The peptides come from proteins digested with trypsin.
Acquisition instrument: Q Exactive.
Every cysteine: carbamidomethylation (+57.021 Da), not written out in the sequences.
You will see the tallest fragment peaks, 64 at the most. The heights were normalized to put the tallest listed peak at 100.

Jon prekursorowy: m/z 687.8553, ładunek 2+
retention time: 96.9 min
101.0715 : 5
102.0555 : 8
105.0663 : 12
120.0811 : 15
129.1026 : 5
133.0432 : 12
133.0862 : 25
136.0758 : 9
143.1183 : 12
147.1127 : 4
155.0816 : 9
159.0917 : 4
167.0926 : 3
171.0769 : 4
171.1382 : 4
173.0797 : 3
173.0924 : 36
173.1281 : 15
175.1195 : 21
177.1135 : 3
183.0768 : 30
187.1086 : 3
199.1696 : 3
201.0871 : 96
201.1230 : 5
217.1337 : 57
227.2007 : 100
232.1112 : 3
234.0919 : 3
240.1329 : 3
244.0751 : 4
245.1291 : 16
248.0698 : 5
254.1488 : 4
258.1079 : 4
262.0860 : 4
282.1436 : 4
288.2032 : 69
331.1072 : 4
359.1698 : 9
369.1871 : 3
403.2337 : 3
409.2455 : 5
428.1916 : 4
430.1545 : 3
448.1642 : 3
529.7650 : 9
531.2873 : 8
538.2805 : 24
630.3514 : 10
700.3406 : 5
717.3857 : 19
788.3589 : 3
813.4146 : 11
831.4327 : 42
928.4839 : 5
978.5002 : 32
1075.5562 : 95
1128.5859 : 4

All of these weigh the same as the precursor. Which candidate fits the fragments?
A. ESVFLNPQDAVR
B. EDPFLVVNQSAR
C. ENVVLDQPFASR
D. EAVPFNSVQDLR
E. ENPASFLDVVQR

D: EAVPFNSVQDLR.

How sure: 99%
Assigned peaks: {"b2": 201.09, "y9": 1075.56, "y2": 288.20, "internal-PF-CO": 217.13, "y7": 831.43, "a2": 173.09, "y8": 978.50, "b2-H2O": 183.08, "y9^2": 538.28, "y1": 175.12, "y6": 717.39, "internal-PF": 245.13, "imm. F": 120.08, "y7-H2O": 813.41, "y5": 630.35, "y9-NH3^2": 529.77, "internal-PFN": 359.17, "y4": 531.29, "a1": 102.06, "imm. Q": 101.07, "b3-H2O": 282.14, "y3": 403.23, "internal-SV": 187.11}